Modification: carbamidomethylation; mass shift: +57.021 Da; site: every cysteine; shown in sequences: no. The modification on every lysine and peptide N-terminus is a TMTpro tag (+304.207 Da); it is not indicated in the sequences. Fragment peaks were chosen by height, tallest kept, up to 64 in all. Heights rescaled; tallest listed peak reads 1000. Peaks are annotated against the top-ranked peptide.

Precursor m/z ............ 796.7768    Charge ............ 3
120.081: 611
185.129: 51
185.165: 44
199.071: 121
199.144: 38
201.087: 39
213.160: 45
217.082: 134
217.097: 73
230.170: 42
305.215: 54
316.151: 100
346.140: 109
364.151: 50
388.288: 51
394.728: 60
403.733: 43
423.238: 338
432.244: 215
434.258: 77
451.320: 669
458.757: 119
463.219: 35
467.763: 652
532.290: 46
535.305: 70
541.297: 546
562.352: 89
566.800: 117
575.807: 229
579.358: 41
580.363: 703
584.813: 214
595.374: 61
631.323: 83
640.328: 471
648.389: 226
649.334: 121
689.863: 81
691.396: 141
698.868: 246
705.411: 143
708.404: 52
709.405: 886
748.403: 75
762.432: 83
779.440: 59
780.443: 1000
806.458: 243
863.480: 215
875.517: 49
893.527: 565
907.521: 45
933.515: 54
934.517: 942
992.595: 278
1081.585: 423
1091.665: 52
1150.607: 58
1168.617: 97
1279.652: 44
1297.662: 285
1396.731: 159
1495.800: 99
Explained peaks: 780.443 (y4), 934.517 (b7), 709.405 (y3), 580.363 (y2), 451.320 (y1), 120.081 (imm(F)), 893.527 (y5), 1081.585 (b8), 1297.662 (b10), 992.595 (y6), 806.458 (b5), 648.389 (b3), 863.480 (b6), 1396.731 (b11), 705.411 (b4), 691.396 (y3-H2O), 217.082 (SE internal), 199.071 (SE-H2O internal), 346.140 (FSE-H2O internal), 316.151 (SEV internal), 1495.800 (b12), 1168.617 (b9), 562.352 (y2-H2O), 762.432 (y4-H2O), 434.258 (b1), 535.305 (b2), 1150.607 (b9-H2O), 305.215 (intact tag), 1091.665 (y7), 185.129 (LA internal), 364.151 (FSE internal), 875.517 (y5-H2O), 213.160 (VL internal), 185.165 (VL-CO internal), 1279.652 (b10-H2O), 201.087 (AE internal), 199.144 (VV internal), 463.219 (FSEV internal)
Top candidate: ETLGTGAFSEVVLAEEK
Estimated probability: 0.99
PTMs: only the fixed ones
Share of listed intensity explained: 69%
Cleavages seen: 16 of 16
Protein: Calcium/calmodulin-dependent protein kinase type 1D (Camk1d, Q8BW96)
Residues: 27-43
Taxon: Mus musculus
Order not fixed by the main ion series: none

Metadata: The sample comes from Mus musculus. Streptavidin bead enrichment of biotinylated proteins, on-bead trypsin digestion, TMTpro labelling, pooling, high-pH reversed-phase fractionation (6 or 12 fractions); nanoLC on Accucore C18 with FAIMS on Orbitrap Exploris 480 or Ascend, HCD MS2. Sample conditions: extract: streptavidin-enriched biotinylated proteins. The digestion used trypsin. The fragmentation method was HCD.